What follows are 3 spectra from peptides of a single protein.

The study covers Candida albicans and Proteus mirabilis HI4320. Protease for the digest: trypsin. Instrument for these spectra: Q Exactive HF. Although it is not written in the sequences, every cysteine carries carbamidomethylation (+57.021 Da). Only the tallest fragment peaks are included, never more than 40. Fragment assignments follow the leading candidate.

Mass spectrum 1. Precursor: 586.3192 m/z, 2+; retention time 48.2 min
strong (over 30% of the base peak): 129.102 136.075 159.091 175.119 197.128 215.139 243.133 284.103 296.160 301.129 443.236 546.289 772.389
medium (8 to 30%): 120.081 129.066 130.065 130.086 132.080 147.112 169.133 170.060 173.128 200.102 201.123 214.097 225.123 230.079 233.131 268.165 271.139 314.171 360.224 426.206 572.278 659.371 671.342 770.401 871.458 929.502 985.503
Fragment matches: a(2) at 215.139, y(1)-H2O at 129.102, b(3)-H2O at 296.160, y(5) at 546.289, b(2) at 243.133, y(1) at 147.112, y(6) at 659.371, y(1)-NH3 at 130.086, b(2)-H2O at 225.123, y(9) at 929.502, y(3) at 360.224, y(7)-NH3 at 770.401, int. AAQ at 271.139, b(3) at 314.171
Peptide call: ELAAQIADNVK
Probability: 99%
Likely also present: WNVTVEPGNR, 2+, precursor 586.30. Ions: y(1) at 175.119, b(2) at 301.129, y(4) at 443.236, y(5) at 572.278, y(6) at 671.342, y(7) at 772.389, y(8) at 871.458, y(9) at 985.503

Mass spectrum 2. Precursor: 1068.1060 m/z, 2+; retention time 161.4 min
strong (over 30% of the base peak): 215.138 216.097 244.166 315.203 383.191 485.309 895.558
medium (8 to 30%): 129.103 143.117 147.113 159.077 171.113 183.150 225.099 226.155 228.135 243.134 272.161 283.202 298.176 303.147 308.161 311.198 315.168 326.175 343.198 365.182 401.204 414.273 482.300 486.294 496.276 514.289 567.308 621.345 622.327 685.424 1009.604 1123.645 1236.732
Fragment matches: y(2) at 244.166, y(3) at 315.203, b(4)-H2O at 383.191, a(2) at 215.138, y(9) at 895.558, y(5) at 485.309, int. ITG at 272.161, y(1) at 147.113, y(11) at 1123.645, b(2) at 243.134, b(4) at 401.204, y(7) at 685.424, b(5)-H2O at 496.276, y(1)-H2O at 129.103, y(10) at 1009.604, a(5) at 486.294, y(4) at 414.273, int. TG at 159.077, b(5) at 514.289, y(12) at 1236.732, y(2)-H2O at 226.155, int. PISIA at 482.300, b(3)-H2O at 326.175, y(3)-NH3 at 298.176, b(6)-H2O at 567.308, int. TGLA at 343.198, int. LN at 228.135, int. GL-CO at 143.117, int. NSL at 315.168, int. GL at 171.113
Peptide call: EITGLANSLLNNPISIAVAPK
Probability: 99%

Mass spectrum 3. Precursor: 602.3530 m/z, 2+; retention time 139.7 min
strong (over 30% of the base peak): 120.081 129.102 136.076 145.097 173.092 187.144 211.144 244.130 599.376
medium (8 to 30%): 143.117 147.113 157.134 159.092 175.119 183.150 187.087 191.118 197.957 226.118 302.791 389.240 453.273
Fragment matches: b(2) at 173.092, immonium F at 120.081, a(2) at 145.097, y(5) at 599.376, int. LP at 211.144, b(3) at 244.130, y(1)-H2O at 129.102, y(1) at 147.113, int. LP-CO at 183.150, b(3)-H2O at 226.118, int. PILE at 453.273, y(3) at 389.240
Peptide call: TAAFTLPILEK
Probability: 99%

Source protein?
ATP-dependent RNA helicase RhlE (rhlE, B4ESW0, Proteus mirabilis).

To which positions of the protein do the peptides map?
TAAFTLPILEK (53-63), ELAAQIADNVK (87-97), EITGLANSLLNNPISIAVAPK (194-214).

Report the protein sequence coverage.
Coverage: 43 of 465 residues, 9%.